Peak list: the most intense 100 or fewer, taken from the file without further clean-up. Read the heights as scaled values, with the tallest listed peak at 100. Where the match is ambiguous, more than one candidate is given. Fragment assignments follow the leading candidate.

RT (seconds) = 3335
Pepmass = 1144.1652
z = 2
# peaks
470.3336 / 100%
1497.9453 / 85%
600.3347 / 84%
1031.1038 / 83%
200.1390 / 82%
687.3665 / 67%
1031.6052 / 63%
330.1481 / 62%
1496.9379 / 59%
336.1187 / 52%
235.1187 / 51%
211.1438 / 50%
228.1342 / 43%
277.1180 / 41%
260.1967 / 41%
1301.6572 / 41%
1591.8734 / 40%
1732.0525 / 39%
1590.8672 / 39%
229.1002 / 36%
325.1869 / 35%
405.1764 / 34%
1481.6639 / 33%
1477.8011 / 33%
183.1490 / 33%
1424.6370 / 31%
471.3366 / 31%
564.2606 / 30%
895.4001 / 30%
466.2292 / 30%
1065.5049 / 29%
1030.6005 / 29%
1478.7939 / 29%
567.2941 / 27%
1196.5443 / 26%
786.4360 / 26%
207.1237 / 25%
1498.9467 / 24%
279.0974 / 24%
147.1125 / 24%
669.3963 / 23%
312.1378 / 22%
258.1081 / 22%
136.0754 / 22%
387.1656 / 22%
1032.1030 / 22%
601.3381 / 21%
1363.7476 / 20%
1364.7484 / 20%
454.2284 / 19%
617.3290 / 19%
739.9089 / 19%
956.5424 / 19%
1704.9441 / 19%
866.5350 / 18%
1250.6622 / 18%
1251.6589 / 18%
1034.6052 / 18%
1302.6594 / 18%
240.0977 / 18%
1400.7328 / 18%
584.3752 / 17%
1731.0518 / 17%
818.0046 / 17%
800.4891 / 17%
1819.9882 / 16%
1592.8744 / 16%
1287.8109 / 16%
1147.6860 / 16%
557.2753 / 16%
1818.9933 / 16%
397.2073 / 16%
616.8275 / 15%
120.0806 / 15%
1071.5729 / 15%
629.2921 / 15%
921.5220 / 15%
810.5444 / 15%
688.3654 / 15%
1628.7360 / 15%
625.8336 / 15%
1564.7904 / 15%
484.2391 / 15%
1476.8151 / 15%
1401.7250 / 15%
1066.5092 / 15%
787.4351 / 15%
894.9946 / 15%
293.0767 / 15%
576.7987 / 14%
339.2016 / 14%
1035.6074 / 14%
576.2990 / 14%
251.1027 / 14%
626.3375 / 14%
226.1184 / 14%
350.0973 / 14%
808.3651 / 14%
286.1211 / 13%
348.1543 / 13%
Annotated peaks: 136.08 [imm(Y)]; 147.11 [y1+]; 200.14 [a2+]; 228.13 [b2+]; 260.20 [y2+]; 312.14 [internal PMT-H2O]; 325.19 [b3+]; 330.15 [internal PMT]; 470.33 [y4+]; 471.34 [y4+ M+1]; 557.28 [b5+]; 564.26 [internal PMTPH]; 584.38 [y5+]; 810.54 [y7+]; 1030.60 [y18++]; 1496.94 [y13+]; 1497.95 [y13+ M+1]; 1498.95 [y13+ M+2]; 1590.87 [b14+]; 1591.87 [b14+ M+1]; 1592.87 [b14+ M+2]; 1731.05 [y15+]
Proposed sequence: NIPMTPHPIYLTVILNPLIK, probability 0.99
Precursor error: -0.7 ppm
Matched intensity: 31%
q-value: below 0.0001
Measured neutral mass: 2286.316 Da
Residues the ladder does not order: N1-I2, M4-T5, P6-H7, P8-V13, P17-L18

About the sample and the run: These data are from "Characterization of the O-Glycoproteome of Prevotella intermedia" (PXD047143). The sample derives from Prevotella intermedia ATCC 25611 = DSM 20706. Experimental condition: strain: ATCC 25611. Enzymatic digestion was performed using trypsin. MS instrument: Orbitrap Fusion Lumos.